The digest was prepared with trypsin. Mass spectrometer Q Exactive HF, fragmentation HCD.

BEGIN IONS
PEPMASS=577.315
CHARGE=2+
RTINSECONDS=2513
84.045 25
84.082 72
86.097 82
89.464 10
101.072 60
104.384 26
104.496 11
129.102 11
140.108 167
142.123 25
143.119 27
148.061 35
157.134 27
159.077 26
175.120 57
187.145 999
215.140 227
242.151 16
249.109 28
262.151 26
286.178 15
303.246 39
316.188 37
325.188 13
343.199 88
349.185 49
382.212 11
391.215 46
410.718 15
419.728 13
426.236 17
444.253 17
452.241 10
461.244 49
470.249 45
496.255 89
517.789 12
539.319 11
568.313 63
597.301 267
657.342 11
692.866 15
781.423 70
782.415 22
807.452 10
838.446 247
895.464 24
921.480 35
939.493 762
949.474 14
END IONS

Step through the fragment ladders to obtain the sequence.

The uncharged mass of the precursor at m/z 577.315 (2+) is 1152.615 Da.

Series: y; read from: C-terminus; start: water plus a proton (19.018):
y1 175.120: +156.102 = R
y2 262.151: +87.031 = S
y3 349.185: +87.034 = S
y4 496.255: +147.070 = F
y5 597.301: +101.046 = T
y 781.423: +184.122 = a mass that would fit A + L/I
y 838.446: +57.023 = G
y 939.493: +101.047 = T
From the final y ion to the full peptide (MH+): 214.13 = a mass that would fit L/I + T

b series from the N-terminal end, starting value H+ (1.007):
b2 215.140: +214.133 = a mass that would fit L/I + T
b3 316.188: +101.048 = T

Result: {214.133}TG{184.122}TFSSR, incomplete where a mass is shown.

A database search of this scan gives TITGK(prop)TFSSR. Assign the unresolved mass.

214.133 Da is TI, whose residues add up to 214.132.
184.122 Da is K(prop), whose residues add up to 184.121.
Its calculated mass is 1152.614 Da, and the precursor gives 1152.615.

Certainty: high
Explained peaks: 86.097 [imm. L/I], 159.077 [int(TG)], 175.120 [y1+], 187.145 [a2+], 215.140 [b2+], 242.151 [int(GK(prop))], 262.151 [y2+], 286.178 [int(K(prop)T)], 316.188 [b3+], 325.188 [int(TGK(prop)-H2O)], 343.199 [int(TGK(prop))], 349.185 [y3+], 382.212 [y6-H2O++], 391.215 [y6++], 410.718 [y7-H2O++], 419.728 [y7++], 461.244 [y8-H2O++], 470.249 [y8++], 496.255 [y4+], 517.789 [y9-H2O++], 539.319 [b5-H2O+], 568.313 [prec-H2O++], 597.301 [y5+], 781.423 [y6+], 838.446 [y7+], 921.480 [y8-H2O+], 939.493 [y8+]